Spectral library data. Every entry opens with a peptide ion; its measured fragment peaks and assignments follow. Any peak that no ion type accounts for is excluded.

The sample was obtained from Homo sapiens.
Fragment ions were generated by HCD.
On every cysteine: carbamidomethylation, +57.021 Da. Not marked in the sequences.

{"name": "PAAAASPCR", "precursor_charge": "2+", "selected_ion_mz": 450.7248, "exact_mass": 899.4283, "Mz": [112.088, 141.103, 143.082, 158.094, 169.098, 175.120, 240.136, 311.173, 335.154, 415.175, 432.203, 519.239, 590.277, 661.315, 732.349, 803.393], "y": [11, 80, 6, 8, 100, 49, 52, 10, 9, 10, 10, 24, 45, 42, 91, 42], "annotation": ["imm. R-NH3", "a(2)", "internal AA", "y(1)-NH3", "b(2)", "y(1)", "b(3)", "b(4)", "y(2)", "y(3)-NH3", "y(3)", "y(4)", "y(5)", "y(6)", "y(7)", "y(8)"]}
Probability correct: 99%

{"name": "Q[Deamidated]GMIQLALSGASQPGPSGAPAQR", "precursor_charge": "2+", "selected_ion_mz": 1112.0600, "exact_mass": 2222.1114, "Mz": [175.119, 187.072, 242.150, 318.112, 471.266, 654.323, 672.341, 725.364, 743.374, 856.471, 937.483, 1065.550, 1152.575, 1223.599, 1280.625, 1367.660, 1480.762, 1551.785, 1664.864], "y": [5, 3, 5, 14, 35, 7, 5, 4, 8, 6, 100, 6, 22, 8, 27, 42, 21, 19, 5], "annotation": ["y(1)", "b(2)", "internal IQ", "b(3)", "y(4)", "b(6)-H2O", "b(6)", "b(7)-H2O", "b(7)", "b(8)", "y(10)", "y(11)", "y(12)", "y(13)", "y(14)", "y(15)", "y(16)", "y(17)", "y(18)"]}
Probability correct: 99%

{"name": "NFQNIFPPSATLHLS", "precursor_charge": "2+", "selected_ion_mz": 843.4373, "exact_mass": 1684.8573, "Mz": [120.081, 228.133, 234.123, 243.108, 251.149, 262.117, 276.133, 353.181, 356.190, 373.150, 390.175, 487.192, 503.256, 504.217, 567.310, 570.323, 589.308, 600.273, 607.318, 617.303, 704.370, 728.391, 764.371, 825.447, 904.484, 922.496, 1069.565, 1182.656], "y": [8, 4, 18, 12, 5, 11, 5, 4, 16, 5, 24, 8, 4, 21, 7, 6, 5, 12, 4, 28, 14, 6, 4, 12, 7, 100, 46, 4], "annotation": ["imm. F", "internal NI", "a(2)", "internal QN", "internal LH", "b(2)", "internal FQ", "internal PPSA", "y(3)", "b(3)-NH3", "b(3)", "b(4)-NH3", "internal FQNI", "b(4)", "internal PPSATL", "y(5)", "a(5)", "b(5)-NH3", "internal PSATLH", "b(5)", "y(13)-NH3²⁺", "y(7)", "b(6)", "y(8)", "y(9)-H2O", "y(9)", "y(10)", "y(11)"]}
Probability correct: 99%

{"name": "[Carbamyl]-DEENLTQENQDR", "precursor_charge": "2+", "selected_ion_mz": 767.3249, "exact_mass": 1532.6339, "Mz": [102.055, 131.045, 158.092, 159.040, 175.119, 226.082, 230.113, 241.082, 244.093, 259.092, 270.073, 288.083, 290.146, 329.182, 355.125, 373.135, 399.116, 417.125, 418.207, 514.143, 515.224, 531.168, 532.247, 643.279, 644.254, 661.290, 771.337, 772.324, 789.349, 872.391, 890.398, 1003.481, 1100.493, 1117.526, 1229.539], "y": [23, 8, 5, 26, 50, 8, 4, 9, 11, 13, 5, 23, 7, 4, 10, 11, 4, 16, 15, 4, 3, 10, 25, 5, 8, 28, 5, 15, 44, 6, 100, 26, 8, 28, 4], "annotation": ["imm. E", "a(1)", "y(1)-NH3", "b(1)", "y(1)", "internal EN-H2O", "internal TQ", "internal EE-H2O", "internal EN", "internal EE", "b(2)-H2O", "b(2)", "y(2)", "internal NLT", "internal EEN-H2O", "internal EEN", "b(3)-H2O", "b(3)", "y(3)", "b(4)-NH3", "y(4)-NH3", "b(4)", "y(4)", "y(5)-H2O", "b(5)", "y(5)", "y(6)-H2O", "y(6)-NH3", "y(6)", "y(7)-H2O", "y(7)", "y(8)", "y(9)-NH3", "y(9)", "y(10)-NH3"]}
Probability correct: 99%

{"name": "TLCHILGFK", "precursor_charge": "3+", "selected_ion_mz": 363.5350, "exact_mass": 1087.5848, "Mz": [84.081, 86.097, 110.071, 120.081, 129.102, 130.086, 133.043, 147.112, 187.144, 199.180, 215.139, 223.154, 227.174, 251.149, 270.101, 274.120, 294.180, 298.096, 351.202, 357.717, 411.179, 429.222, 437.732, 464.286, 494.277, 524.261, 577.370, 714.429, 874.453], "y": [26, 100, 22, 36, 33, 22, 9, 30, 80, 4, 6, 5, 4, 4, 4, 3, 8, 23, 17, 15, 15, 8, 30, 18, 4, 4, 15, 10, 3], "annotation": ["imm. K-NH3", "imm. L/I", "imm. H", "imm. F", "y(1)-H2O", "y(1)-NH3", "imm. C(cam)", "y(1)", "a(2)", "internal IL-CO", "b(2)", "internal HI-CO", "internal IL", "internal HI", "internal CH-CO", "internal LC", "y(2)", "internal CH", "y(3)", "y(6)²⁺", "internal LCH", "y(7)-NH3²⁺", "y(7)²⁺", "y(4)", "y(8)²⁺", "internal LCHI", "y(5)", "y(6)", "y(7)"]}
Probability correct: 99%

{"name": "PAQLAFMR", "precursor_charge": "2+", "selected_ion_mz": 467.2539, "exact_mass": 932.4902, "Mz": [120.081, 141.102, 158.092, 169.098, 175.119, 297.156, 306.161, 453.228, 524.263, 637.349, 748.388, 765.409, 836.443], "y": [31, 50, 6, 44, 38, 43, 8, 10, 47, 66, 24, 84, 100], "annotation": ["imm. F", "a(2)", "y(1)-NH3", "b(2)", "y(1)", "b(3)", "y(2)", "y(3)", "y(4)", "y(5)", "y(6)-NH3", "y(6)", "y(7)"]}
Probability correct: 99%